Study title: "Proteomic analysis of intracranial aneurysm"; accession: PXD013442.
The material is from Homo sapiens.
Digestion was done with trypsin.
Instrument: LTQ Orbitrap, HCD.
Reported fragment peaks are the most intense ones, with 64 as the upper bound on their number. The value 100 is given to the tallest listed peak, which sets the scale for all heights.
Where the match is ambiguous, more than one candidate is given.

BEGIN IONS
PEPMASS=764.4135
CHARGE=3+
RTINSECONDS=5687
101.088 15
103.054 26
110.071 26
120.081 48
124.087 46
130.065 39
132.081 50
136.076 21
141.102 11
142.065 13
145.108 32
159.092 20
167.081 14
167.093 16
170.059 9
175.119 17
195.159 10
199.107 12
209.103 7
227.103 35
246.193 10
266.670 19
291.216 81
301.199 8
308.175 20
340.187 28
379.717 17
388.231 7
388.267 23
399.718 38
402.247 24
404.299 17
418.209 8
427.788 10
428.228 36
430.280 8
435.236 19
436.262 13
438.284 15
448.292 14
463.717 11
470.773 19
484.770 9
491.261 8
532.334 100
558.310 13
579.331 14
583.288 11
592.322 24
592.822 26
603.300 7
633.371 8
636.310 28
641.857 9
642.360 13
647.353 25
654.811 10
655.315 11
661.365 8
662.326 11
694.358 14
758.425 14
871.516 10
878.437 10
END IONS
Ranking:
  [+144.1021]-K[+144.1021]DPELWGSVLLESNPYR [90%]
Mods: an iTRAQ 4-plex tag on the N-terminus and an iTRAQ 4-plex tag on K1
Molecular formula: C99[13C]6H163N25[15N]2O30
Theoretical neutral mass: 2290.2201 Da
Precursor error: -0.6 ppm
Share of listed intensity explained: 34%
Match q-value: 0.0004
Organism: Homo sapiens
Precursor neutral mass: 2290.219 Da
Order not shown by the fragments: K1-D2, P3-E4, W6-L10, L11-E12, S13-N14, P15-Y16
Peak labels: y1 = 175.12, y3 = 435.24, y5 = 636.31, y7 = 878.44, b2 = 532.33, b2(2+) = 266.67, b4 = 758.43, b4(2+) = 379.72, b5 = 871.52, b5(2+) = 436.26, y3-NH3 = 418.21, b8-H2O(2+) = 592.32, b9-H2O(2+) = 641.86, internal PEL = 340.19, internal PELWG = 583.29, imm(Y) = 136.08, imm(W) = 159.09, intact tag = 145.11, b8-H2O(2+) 13C = 592.82, b9-H2O(2+) 13C = 642.36